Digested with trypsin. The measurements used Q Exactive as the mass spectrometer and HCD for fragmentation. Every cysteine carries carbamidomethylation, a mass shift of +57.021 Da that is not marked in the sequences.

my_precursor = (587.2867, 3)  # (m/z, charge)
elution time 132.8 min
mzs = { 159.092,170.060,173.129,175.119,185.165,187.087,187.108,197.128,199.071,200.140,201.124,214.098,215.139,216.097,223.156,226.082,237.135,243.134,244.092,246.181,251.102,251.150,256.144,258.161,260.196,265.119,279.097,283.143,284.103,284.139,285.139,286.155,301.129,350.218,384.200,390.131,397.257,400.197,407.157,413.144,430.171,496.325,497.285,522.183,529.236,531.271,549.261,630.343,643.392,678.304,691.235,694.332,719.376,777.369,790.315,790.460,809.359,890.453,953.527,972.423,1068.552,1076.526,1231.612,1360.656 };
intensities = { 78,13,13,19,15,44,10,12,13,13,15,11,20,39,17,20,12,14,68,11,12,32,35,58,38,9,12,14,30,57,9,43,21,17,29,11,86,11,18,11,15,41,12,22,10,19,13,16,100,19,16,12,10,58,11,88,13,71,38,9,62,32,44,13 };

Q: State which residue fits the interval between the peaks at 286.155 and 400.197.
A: Observed difference: 114.042. Matching residue: asparagine (N). Residue mass: 114.043.

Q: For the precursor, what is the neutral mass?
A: Take the m/z, subtract 1.00728, multiply what remains by 3, and you get 1758.838 Da.

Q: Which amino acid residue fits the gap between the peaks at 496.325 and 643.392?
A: Gap of 147.067 observed, consistent with residue mass 147.068 for phenylalanine (F).

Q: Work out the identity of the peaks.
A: {"159.092": "imm. W", "216.097": "internal-NE-CO", "223.156": "internal-HI-CO", "226.082": "internal-NE-H2O", "237.135": "internal-VH", "244.092": "internal-NE", "251.102": "internal-YD-CO", "251.150": "internal-HI", "258.161": "a2", "260.196": "y2", "279.097": "internal-YD", "286.155": "b2", "301.129": "internal-WN", "350.218": "internal-VHI", "384.200": "internal-FVH", "397.257": "y3", "400.197": "b3", "407.157": "internal-NEY", "430.171": "internal-WNE", "496.325": "y4", "497.285": "internal-FVHI", "522.183": "internal-NEYD", "529.236": "b4", "531.271": "internal-FFVH", "643.392": "y5", "790.460": "y6", "953.527": "y7", "1068.552": "y8", "1231.612": "y9", "1360.656": "y10"}

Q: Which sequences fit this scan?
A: VWNEYDYFFVHIK (secure)

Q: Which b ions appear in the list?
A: b2, b3 and b4.

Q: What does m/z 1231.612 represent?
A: The identity of the m/z 1231.612 peak is y9: the last 9 residues (YDYFFVHIK), charge 1+.

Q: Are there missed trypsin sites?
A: No.